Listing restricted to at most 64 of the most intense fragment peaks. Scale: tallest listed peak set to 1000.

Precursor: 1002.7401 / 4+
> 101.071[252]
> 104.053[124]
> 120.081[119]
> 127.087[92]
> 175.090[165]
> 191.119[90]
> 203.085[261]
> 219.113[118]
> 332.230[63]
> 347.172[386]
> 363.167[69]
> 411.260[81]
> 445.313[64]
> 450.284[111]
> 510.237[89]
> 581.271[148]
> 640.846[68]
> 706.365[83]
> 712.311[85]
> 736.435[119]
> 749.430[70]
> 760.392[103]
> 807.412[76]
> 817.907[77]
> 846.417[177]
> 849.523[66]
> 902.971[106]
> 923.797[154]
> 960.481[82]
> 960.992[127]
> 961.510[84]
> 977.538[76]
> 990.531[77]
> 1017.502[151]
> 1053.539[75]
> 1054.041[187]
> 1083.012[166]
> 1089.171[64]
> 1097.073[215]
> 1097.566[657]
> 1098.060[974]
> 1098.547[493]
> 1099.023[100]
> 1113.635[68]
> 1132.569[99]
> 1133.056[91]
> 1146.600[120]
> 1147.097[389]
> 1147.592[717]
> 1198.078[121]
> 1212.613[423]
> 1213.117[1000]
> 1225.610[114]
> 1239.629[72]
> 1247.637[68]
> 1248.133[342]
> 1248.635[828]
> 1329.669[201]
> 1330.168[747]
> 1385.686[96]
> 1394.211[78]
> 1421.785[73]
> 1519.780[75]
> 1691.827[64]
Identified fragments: 332.230 y3 +GKK; 445.313 y4 +L; 736.435 y6 +YQ; 849.523 y7 +L; 1113.635 y9 +TY; 1519.780 y13; 760.392 y13^2; 817.907 y14^2 +N[Deamidated]; 1691.827 y15 +G; 846.417 y15^2; 902.971 y16^2 +L; 960.481 y17^2 +D; 1017.502 y18^2 +N; 1083.012 y19^2 +M; 1132.569 y20^2 +V; 1198.078 y21^2 +M; 1225.610 y33^3; 203.085 b2 +AM; 807.412 b15^2; 175.090 a2; 101.071 imm. Q; 104.053 imm. M; 120.081 imm. F
Proposed sequence: AMMPTLVGLDKENNVMVMNDLGN[Deamidated]GSDFTYLYQLGKK (90%)
Mass error: +3.1 ppm
Bonds covered: 16 of 35
Protein: Aminoglycoside phosphotransferase (Celly_1374, F0RHT7)
Measured neutral mass: 4006.931 Da
Stretches of unproven order: A1-M2, P4-V15, G24-F27, T28-Y29, Y31-Q32, G34-K36

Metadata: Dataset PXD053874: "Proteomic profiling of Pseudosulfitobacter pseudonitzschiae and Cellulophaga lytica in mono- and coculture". The study covers Cellulophaga lytica and Pseudosulfitobacter pseudonitzschiae. The sample: material: cells from agar colonies; medium: RMAR agar (1.2% agar). The protease used was trypsin. Instrument = Orbitrap Exploris 480; fragmentation = HCD.